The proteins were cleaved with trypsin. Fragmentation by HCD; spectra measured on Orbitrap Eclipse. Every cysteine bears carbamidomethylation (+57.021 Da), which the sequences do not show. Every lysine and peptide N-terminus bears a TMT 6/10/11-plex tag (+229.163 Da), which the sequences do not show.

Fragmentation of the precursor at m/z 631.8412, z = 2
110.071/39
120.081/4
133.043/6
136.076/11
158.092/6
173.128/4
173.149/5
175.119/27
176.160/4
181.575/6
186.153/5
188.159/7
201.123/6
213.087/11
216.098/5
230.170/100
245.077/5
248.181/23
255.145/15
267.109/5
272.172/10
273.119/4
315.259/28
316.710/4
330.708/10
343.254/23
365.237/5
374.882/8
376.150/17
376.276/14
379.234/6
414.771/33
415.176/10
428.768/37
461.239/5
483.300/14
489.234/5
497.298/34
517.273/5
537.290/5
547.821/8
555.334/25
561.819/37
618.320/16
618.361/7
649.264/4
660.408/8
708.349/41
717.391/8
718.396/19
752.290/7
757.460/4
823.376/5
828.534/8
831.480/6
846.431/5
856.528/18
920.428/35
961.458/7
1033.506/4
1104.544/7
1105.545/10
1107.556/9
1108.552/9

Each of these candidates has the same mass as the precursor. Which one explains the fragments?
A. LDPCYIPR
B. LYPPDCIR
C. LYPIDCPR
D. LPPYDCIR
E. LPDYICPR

E, sequence LPDYICPR. Count the b and y ions that match: 6 for A, 3 for B, 5 for C, 4 for D and 9 for E.

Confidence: almost certain
Assigned peaks: 175.119 = y1 | 272.172 = y2 | 708.349 = y5 | 823.376 = y6 | 920.428 = y7 | 343.254 = b1 | 555.334 = b3 | 718.396 = b4 | 831.480 = b5 | 158.092 = y1-NH3 | 255.145 = y2-NH3 | 415.176 = y3-NH3 | 315.259 = a1 | 376.150 = int(PDY) | 489.234 = int(PDYI) | 649.264 = int(PDYIC) | 133.043 = immonium C(cam) | 136.076 = immonium Y | 230.170 = intact tag